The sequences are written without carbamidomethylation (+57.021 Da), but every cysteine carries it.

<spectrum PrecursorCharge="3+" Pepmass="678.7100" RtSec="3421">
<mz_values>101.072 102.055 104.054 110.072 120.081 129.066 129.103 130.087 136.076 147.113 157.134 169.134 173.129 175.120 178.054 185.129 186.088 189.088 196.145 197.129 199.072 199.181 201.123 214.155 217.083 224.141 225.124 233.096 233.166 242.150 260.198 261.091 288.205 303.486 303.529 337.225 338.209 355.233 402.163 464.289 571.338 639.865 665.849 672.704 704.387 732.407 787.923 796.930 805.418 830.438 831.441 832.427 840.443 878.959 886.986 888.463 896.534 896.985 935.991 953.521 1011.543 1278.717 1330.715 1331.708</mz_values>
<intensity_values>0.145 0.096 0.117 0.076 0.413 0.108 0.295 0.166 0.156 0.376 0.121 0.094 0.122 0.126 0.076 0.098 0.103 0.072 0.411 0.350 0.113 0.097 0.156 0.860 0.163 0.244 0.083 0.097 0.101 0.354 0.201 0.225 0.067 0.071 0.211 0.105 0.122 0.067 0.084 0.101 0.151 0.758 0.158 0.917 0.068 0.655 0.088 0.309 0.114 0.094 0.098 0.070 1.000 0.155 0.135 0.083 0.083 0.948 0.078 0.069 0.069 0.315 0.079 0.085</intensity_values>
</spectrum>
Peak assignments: y1 147.11; y2 260.20; y4 464.29; y7 896.53; y11 1278.72; y11(2+) 639.87; y13(2+) 732.41; y14(2+) 796.93; y15(2+) 840.44; y16(2+) 896.99; y17(2+) 953.52; b2 242.15; b3 355.23; y1-H2O 129.10; y1-NH3 130.09; y14-H2O(2+) 787.92; y15-H2O(2+) 831.44; y16-NH3(2+) 888.46; b2-H2O 224.14; b2-NH3 225.12; b3-H2O 337.23; b3-NH3 338.21; b15-H2O(2+) 805.42; b16-H2O(2+) 878.96; b17-NH3(2+) 935.99; a1 101.07; a2 214.16; p-H2O(3+) 672.70; internal-LS-CO 173.13; internal-GQ 186.09; internal-SE-CO 189.09; internal-SE-H2O 199.07; internal-LS 201.12; internal-SE 217.08; internal-SEGQ 402.16; immonium E 102.06; immonium F 120.08; immonium Y 136.08
Assignment: QILSEGQPAVDRYLGFLK
Confidence in the match: almost certain, 99%
Not ruled out: n/a
Mods: none
Chemical formula: C93H148N24O27
Theoretical neutral mass: 2033.0946 Da
Matched intensity: 75%
Protein match: Oligopeptidase F (pepF, A0ABT6TJ53)
Location: 537-554

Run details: Sampled organism(s): Cohnella sp. A xanthan-degrading Cohnella sp. isolate from spoiled food thickener was grown on LB, glucose mineral medium or xanthan mineral medium. Culture supernatant secretomes (three biological replicates per medium) were compared by label-free proteomics to find xanthan-induced enzymes, leading to the xanthanase CspXan9 and its novel CBM66 xanthan-binding module. Culture supernatants in LDS buffer, short NuPAGE run, in-gel trypsin digestion; nanoLC C18 110 min gradient on Q Exactive HF-X, positive DDA HCD; MaxQuant LFQ. Sample details: strain: 56 VKM B-36720; genome: JAZDQE000000000; material: culture supernatant (secretome); extract: in-gel tryptic digest. Digestion of the proteins employed trypsin. Which fragmentation method? HCD.